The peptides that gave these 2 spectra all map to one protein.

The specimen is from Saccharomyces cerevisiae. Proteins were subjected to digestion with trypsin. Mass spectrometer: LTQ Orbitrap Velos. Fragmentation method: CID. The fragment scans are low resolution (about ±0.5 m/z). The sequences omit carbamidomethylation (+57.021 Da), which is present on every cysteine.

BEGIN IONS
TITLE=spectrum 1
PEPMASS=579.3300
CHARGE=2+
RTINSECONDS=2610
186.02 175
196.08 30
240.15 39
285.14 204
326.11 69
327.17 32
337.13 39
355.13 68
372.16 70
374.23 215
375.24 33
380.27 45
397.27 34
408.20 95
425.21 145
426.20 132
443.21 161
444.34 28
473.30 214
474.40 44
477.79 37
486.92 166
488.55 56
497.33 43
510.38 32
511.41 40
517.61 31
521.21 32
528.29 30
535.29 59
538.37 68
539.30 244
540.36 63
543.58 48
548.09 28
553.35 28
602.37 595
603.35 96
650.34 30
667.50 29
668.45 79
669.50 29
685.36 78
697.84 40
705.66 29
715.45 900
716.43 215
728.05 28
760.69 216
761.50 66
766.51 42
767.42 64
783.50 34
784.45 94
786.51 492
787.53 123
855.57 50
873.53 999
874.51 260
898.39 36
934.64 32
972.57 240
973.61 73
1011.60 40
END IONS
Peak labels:
  374.23 y3 +NLK
  473.30 y4 +V
  602.37 y5 +E
  715.45 y6 +I
  786.51 y7 +A
  873.53 y8 +S
  972.57 y9 +V
  486.92 y9^2+
  186.02 b2 +AN
  285.14 b3 +V
  372.16 b4 +S
  443.21 b5 +A
  685.36 b7 +IE
  784.45 b8 +V
  898.39 b9 +N
  1011.60 b10 +L
  855.57 y8-H2O
  355.13 b4-NH3
  425.21 b5-H2O
  538.37 b6-H2O
  539.30 b6-NH3
  767.42 b8-NH3
  528.29 a6
  375.24 y3 iso1
  444.34 b5 iso1
  474.40 y4 iso1
  540.36 b6-NH3 iso1
  603.35 y5 iso1
  716.43 y6 iso1
  787.53 y7 iso1
  874.51 y8 iso1
  973.61 y9 iso1
Hits:
1) ANVSAIEVNLK: 99%

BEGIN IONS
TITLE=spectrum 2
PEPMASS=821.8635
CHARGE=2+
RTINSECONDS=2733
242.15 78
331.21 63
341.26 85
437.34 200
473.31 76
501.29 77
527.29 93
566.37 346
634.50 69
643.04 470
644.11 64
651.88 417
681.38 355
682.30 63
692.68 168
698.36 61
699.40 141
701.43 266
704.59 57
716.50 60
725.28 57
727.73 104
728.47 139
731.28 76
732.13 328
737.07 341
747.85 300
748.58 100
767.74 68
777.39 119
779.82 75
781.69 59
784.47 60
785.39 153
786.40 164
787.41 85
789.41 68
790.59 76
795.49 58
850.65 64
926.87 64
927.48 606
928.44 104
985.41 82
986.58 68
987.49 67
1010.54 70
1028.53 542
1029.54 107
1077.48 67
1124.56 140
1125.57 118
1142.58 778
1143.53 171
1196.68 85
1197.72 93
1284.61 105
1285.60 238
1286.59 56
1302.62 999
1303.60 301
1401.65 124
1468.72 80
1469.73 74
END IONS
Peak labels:
  437.34 y3 +YVR
  566.37 y4 +E
  681.38 y5 +D
  927.48 y7 +DM
  1028.53 y8 +T
  1142.58 y9 +N
  1302.62 y10 +C
  651.88 y10^2+
  1401.65 y11 +V
  701.43 y11^2+
  737.07 y12^2+ +A
  242.15 b3 +GIA
  341.26 b4 +V
  501.29 b5 +C
  716.50 b7 +NT
  1077.48 b10 +DMD
  1468.72 b13 +EYV
  795.49 y6-NH3
  1010.54 y8-H2O
  1124.56 y9-H2O
  1284.61 y10-H2O
  1285.60 y10-NH3
  643.04 y10-H2O^2+
  784.47 y13-H2O^2+
  698.36 b7-H2O
  699.40 b7-NH3
  473.31 a5
  682.30 y5 iso1
  928.44 y7 iso1
  1029.54 y8 iso1
  1143.53 y9 iso1
  1286.59 y10-NH3 iso1
  1303.60 y10 iso1
  1469.73 b13 iso1
Hits:
1) GIAVCNTDMDEYVR: 99%

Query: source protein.
Trafficking protein particle complex II-specific subunit 130 (TRS130, Q03660).

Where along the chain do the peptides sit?
ANVSAIEVNLK (557-567), GIAVCNTDMDEYVR (953-966).

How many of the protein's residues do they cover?
25 of 1102 residues (2%).